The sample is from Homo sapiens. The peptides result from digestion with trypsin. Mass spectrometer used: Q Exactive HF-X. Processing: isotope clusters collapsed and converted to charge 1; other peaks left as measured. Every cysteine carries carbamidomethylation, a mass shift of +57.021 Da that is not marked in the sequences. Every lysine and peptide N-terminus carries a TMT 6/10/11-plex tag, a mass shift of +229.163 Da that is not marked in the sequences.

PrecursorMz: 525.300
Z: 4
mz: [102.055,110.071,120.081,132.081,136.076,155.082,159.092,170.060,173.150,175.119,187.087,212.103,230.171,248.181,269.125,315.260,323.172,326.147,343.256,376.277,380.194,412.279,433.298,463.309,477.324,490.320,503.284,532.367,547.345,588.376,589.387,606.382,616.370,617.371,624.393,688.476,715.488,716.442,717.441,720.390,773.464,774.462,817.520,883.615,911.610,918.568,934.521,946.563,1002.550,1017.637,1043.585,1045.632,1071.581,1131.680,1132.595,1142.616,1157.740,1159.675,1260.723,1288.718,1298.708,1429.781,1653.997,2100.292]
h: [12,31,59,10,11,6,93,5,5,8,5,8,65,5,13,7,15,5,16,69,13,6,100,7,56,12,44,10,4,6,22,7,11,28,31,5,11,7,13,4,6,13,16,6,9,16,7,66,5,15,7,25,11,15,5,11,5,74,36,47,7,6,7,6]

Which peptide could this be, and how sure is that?
TKEEVNEWFTK
Posterior probability: 99%

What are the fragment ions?
102.055 is Imm-E, 120.081 is Imm-F, 159.092 is Imm-W, 230.171 is whole tag, 376.277 is y1, 477.324 is y2, 606.382 is y3-18, 624.393 is y3, 688.476 is b2, 817.520 is b3, 918.568 is a4, 946.563 is b4, 1017.637 is a5, 1045.632 is b5, 1131.680 is a6, 1159.675 is b6, 1260.723 is a7, 1288.718 is b7

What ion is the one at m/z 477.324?
The peak at m/z 477.324 is assigned to y2, which represents the last 2 residues (TK), charge 1+.

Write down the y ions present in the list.
y1, y2 and y3.